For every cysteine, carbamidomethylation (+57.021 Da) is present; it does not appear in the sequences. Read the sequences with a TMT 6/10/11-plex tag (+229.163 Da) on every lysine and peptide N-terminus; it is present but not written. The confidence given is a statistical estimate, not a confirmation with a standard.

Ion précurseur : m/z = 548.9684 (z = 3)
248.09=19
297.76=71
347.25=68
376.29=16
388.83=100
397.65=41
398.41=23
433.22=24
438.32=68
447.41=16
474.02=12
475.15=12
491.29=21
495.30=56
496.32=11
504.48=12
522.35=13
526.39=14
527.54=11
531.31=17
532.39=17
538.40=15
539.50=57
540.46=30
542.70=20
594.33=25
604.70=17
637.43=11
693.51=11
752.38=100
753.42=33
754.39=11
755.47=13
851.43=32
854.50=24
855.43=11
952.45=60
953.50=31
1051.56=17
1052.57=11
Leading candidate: GAHVVTVN[Deamidated]DYLAR (prob. 0.98)
Modifications: deamidation on N8; Elemental formula: C70[13C]4H118N19[15N]O22; Calculated monoisotopic mass: 1643.8834 Da; Precursor error: -0.0 ppm; Matched intensity: 69%; Bond coverage: 7 of 12; From protein: Protein translocase subunit SecA (secA, Q55357); Position in protein: 129-141; Observed mass: 1643.883 Da; Order not fixed by the main ion series: G1-H3, Y10-R13
Matched peaks:
522.35,y4
637.43,y5
752.38,y6
851.43,y7
952.45,y8
1051.56,y9
526.39,y9²⁺
495.30,b3
248.09,b3²⁺
594.33,b4
297.76,b4²⁺
693.51,b5
347.25,b5²⁺
397.65,b6²⁺
447.41,b7²⁺
388.83,b6-H2O²⁺
438.32,b7-H2O²⁺
496.32,b3 isotope
753.42,y6 isotope
953.50,y8 isotope
1052.57,y9 isotope

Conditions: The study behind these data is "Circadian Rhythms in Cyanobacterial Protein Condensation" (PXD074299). The sample was taken from Synechococcus elongatus PCC 7942 = FACHB-805. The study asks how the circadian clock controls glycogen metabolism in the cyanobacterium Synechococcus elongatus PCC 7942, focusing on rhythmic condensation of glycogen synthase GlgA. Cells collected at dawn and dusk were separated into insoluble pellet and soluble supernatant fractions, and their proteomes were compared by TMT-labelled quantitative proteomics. The sample: strain: PCC 7942; time: dawn; extract: insoluble pellet fraction. Digestion was done with trypsin. Acquisition details: instrument Orbitrap Fusion Lumos, fragmentation CID. Fragment tolerance: 0.5 m/z.